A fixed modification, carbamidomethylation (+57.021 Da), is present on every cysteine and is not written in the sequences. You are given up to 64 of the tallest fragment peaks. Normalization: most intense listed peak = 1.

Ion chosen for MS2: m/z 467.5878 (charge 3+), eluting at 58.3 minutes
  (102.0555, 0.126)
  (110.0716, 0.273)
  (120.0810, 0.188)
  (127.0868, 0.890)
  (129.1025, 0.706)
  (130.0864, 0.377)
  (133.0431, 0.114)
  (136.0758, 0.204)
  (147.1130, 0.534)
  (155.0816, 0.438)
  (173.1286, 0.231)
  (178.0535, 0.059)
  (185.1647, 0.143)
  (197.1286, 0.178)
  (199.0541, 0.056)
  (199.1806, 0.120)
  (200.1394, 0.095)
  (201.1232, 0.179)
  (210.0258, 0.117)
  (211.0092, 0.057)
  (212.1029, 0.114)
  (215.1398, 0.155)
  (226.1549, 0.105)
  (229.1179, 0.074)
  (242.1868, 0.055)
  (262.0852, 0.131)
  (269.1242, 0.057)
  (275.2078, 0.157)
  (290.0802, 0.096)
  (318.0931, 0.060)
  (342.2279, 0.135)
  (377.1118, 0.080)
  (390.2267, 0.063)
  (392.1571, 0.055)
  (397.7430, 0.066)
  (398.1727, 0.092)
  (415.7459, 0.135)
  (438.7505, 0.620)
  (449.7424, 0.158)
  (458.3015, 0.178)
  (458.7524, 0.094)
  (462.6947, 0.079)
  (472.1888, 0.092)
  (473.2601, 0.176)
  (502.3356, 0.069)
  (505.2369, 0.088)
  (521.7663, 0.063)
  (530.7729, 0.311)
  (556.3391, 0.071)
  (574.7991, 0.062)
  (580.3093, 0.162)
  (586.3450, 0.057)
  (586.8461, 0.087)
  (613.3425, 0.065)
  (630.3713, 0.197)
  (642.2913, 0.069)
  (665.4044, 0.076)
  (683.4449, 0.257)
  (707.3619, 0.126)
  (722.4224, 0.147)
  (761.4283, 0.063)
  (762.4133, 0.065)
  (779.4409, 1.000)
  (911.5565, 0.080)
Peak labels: y_1 147.1130 | y_4 458.3015 | y_6 683.4449 | y_6(2+) 342.2279 | y_8 911.5565 | y_10(2+) 556.3391 | b_2 290.0802 | b_3 377.1118 | y_1-H2O 129.1025 | y_1-NH3 130.0864 | y_2-H2O 242.1868 | y_7-H2O(2+) 397.7430 | b_4-H2O 472.1888 | a_1 133.0431 | a_2 262.0852 | Imm-E 102.0555
ID: CESIVEPKPTLK - near certain, 99%
Theoretical neutral mass: 1399.7381 Da
Explained intensity: 28%
Bonds covered: 6 of 11
From protein: P2X purinoceptor 7 (P2RX7, Q99572)
Observed mass: 1399.742 Da
Residues the ladder does not order: C1-E2, V5-E6, P7-K8, P9-L11

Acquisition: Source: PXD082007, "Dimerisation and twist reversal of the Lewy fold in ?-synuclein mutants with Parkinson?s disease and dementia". The sample was obtained from Homo sapiens. Conditions of this sample: material: brain; extract: sarkosyl-insoluble fraction; clinical group: Parkinson's disease; method: label-free LC-MS/MS, Q Exactive Plus. The enzyme used for digestion was trypsin. Fragmentation by HCD.